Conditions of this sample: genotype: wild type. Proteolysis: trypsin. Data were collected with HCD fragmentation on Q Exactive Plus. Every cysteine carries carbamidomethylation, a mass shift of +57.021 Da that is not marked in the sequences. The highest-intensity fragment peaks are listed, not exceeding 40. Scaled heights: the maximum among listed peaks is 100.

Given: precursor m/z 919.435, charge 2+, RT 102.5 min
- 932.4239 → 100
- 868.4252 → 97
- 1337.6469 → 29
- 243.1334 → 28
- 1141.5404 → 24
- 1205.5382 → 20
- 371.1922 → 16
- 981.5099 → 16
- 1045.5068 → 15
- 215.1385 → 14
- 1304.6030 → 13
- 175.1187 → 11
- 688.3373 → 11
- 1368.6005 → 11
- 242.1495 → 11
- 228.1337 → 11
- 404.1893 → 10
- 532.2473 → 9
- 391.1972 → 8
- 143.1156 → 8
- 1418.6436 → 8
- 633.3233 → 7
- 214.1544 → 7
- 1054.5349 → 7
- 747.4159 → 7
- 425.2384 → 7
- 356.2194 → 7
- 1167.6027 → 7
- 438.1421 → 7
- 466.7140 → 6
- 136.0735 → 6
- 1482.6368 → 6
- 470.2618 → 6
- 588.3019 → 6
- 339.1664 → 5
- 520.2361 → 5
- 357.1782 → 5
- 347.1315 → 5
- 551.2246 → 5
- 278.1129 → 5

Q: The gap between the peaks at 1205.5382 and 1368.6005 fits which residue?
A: Taking the difference yields 163.0623, in agreement with tyrosine (Y), residue mass 163.0633.

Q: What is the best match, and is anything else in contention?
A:
1) LELNYCIPM(ox)GVQGGDR (very strong, 99%)

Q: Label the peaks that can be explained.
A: y(1) 175.1187 | y(4) 404.1893 | y(5) 532.2473 | y(7) 688.3373 | y(9) 932.4239 | y(9)^2+ 466.7140 | y(10) 1045.5068 | y(11) 1205.5382 | y(12) 1368.6005 | y(13) 1482.6368 | b(2) 243.1334 | b(3) 356.2194 | b(4) 470.2618 | b(5) 633.3233 | y(9)-CH4SO 868.4252 | y(10)-CH4SO 981.5099 | y(11)-CH4SO 1141.5404 | y(12)-CH4SO 1304.6030 | y(13)-CH4SO 1418.6436 | a(2) 215.1385 | int(LN) 228.1337 | int(NY) 278.1129 | int(ELN-H2O) 339.1664 | int(ELN) 357.1782 | int(LNY) 391.1972 | int(NYC) 438.1421 | int(ELNY) 520.2361 | int(LNYC) 551.2246 | imm. Y 136.0735

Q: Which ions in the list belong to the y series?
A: y1, y4, y5, y7, y9, y10, y11, y12 and y13.

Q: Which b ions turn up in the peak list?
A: b2, b3, b4 and b5.